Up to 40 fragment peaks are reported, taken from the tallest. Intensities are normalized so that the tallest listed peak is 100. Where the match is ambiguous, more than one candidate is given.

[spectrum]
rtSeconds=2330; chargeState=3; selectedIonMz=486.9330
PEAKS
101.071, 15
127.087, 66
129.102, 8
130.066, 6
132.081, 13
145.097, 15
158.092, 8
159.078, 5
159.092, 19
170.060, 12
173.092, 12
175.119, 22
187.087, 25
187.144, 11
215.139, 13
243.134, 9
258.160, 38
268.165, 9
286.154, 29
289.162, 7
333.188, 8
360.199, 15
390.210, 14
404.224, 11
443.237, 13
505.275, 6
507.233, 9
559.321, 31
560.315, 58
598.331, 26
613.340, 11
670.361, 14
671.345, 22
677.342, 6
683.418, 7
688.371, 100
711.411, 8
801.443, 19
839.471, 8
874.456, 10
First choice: RGEVVGIAGLM(ox)GAGR, probability 99%
Modifications: oxidation on M11; Elemental formula: C60H107N21O19S; Monoisotopic mass: 1457.7773 Da; Matched intensity: 22%; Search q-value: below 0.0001; Neutral mass: 1457.777 Da
Matched peaks: 286.15 = y3-NH3+ | 598.33 = b6+ | 175.12 = y1+ | 360.20 = y4+ | 443.24 = y5-CH4SO+ | 613.34 = y7-CH4SO+ | 507.23 = y5+ | 711.41 = b7+ | 158.09 = y1-NH3+ | 839.47 = b9+ | 683.42 = a7+ | 677.34 = y7+
Probable second peptide in the scan: VWQGLTGGR/2 at m/z 487.26, with 289.16 = y3+ | 390.21 = y4+ | 560.32 = y6+ | 688.37 = y7+ | 874.46 = y8+

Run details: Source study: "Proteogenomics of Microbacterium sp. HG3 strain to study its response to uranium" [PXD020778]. The sample was sourced from Microbacterium sp. Sample conditions: strain: HG3. The digestion used trypsin. Recorded on Q Exactive HF.